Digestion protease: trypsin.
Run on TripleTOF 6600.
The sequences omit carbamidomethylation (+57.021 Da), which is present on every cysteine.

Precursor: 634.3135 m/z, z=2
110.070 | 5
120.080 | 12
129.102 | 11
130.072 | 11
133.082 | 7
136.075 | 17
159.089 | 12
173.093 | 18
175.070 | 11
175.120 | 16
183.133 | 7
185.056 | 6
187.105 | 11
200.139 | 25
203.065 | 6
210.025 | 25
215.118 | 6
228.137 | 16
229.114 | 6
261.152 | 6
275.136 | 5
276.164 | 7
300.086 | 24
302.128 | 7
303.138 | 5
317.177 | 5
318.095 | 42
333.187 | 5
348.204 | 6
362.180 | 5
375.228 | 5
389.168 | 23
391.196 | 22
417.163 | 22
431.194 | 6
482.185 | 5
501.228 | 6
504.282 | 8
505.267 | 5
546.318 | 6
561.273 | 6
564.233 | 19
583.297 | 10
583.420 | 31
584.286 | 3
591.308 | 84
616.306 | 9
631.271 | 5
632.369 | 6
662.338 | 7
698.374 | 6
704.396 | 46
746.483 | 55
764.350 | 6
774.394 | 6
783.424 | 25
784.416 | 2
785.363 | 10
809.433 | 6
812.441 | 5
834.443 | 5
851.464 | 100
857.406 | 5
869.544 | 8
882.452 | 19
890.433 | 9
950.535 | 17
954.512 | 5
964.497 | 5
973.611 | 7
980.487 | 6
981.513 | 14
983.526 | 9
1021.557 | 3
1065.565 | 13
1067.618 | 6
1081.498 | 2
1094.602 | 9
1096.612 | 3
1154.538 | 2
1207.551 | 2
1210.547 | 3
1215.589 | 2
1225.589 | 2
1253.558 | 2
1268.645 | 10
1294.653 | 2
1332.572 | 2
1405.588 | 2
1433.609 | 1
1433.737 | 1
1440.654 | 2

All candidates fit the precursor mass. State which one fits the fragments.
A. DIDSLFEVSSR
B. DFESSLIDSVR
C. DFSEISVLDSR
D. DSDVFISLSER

Candidate D, DSDVFISLSER. Totals of matched b and y ions: 2 for A, 1 for B, 1 for C and 13 for D.

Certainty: confident
Identified fragments:
mz,ion
120.080,Imm-F
175.070,a2
175.120,y1
185.056,b2-H2O
203.065,b2
300.086,b3-H2O
318.095,b3
389.168,a4
391.196,y3
417.163,b4
504.282,y4
564.233,b5
591.308,y5
704.396,y6
764.350,b7
834.443,y7-NH3
851.464,y7
950.535,y8
1065.565,y9